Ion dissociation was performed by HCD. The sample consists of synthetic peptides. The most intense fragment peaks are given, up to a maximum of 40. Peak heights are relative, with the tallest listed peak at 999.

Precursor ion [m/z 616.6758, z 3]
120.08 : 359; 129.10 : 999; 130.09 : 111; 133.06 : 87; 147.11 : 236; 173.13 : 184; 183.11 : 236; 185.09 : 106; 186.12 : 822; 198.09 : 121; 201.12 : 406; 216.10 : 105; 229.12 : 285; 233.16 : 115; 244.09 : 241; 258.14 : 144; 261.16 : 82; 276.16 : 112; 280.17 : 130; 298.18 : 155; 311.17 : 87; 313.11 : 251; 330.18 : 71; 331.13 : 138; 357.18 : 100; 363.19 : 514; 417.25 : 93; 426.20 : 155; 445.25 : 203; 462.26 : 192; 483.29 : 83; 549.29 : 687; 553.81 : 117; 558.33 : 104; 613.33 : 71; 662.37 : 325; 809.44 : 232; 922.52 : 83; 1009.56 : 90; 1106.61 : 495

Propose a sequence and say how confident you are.
LDQSIGKPSLFISVSEK
Estimated confidence: confident, 99%
Could also be: none close

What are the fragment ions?
y1 at 147.11; y2 at 276.16; y3 at 363.19; y4 at 462.26; y5 at 549.29; y6 at 662.37; y7 at 809.44; y8 at 922.52; y9 at 1009.56; y10 at 1106.61; y10++ at 553.81; b2 at 229.12; b3 at 357.18; y1-H2O at 129.10; y1-NH3 at 130.09; y2-H2O at 258.14; b4-H2O at 426.20; a2 at 201.12; internal-PS at 185.09; internal-GK at 186.12; internal-QS-H2O at 198.09; internal-QS at 216.10; internal-LF-CO at 233.16; internal-DQ at 244.09; internal-LF at 261.16; internal-PSL-H2O at 280.17; internal-PSL at 298.18; internal-DQS-H2O at 313.11; internal-DQS at 331.13; internal-PSLF at 445.25; internal-PSLFI at 558.33; immonium F at 120.08

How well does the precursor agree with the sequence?
Against the calculated m/z of 616.6753, the error is +0.8 ppm.

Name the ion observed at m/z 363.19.
The identity of the m/z 363.19 peak is y3: the last 3 residues (SEK), charge 1+.